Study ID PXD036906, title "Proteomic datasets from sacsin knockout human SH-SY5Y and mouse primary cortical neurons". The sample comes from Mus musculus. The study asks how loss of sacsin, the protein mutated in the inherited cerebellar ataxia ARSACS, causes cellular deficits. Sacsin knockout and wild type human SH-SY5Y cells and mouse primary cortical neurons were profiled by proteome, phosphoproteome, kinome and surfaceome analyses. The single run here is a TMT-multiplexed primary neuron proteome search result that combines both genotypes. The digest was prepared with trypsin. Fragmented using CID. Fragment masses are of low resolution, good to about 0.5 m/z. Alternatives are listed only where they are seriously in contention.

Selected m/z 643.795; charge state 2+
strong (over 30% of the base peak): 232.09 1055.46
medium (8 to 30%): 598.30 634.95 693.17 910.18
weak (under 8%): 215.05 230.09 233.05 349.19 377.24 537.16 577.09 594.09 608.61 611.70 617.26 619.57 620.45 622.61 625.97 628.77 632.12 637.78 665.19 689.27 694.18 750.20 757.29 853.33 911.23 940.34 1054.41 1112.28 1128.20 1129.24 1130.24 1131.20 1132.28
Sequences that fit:
1) (+229.16)-FC(+57.02)GVC(+57.02)SDGR | confident, 99%
Chemical formula: C49[13C]4H84N15[15N]O17S2; Calculated mass: 1285.5746 Da; Intensity explained: 71%; Backbone bonds with an ion: 6 of 8; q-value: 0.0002; Protein match: CCN family member 3 (Ccn3, Q64299); Position in protein: 288-296; Species: Mus musculus; Observed mass: 1285.575 Da
Peak labels: 232.09 [y2+], 377.24 [b1+], 537.16 [b2+], 634.95 [precursor-H2O++], 693.17 [y6+ or b4+], 750.20 [y7+], 853.33 [b5+], 910.18 [y8+], 911.23 [y8+ iso1], 940.34 [b6+], 1055.46 [b7+], 1112.28 [b8+]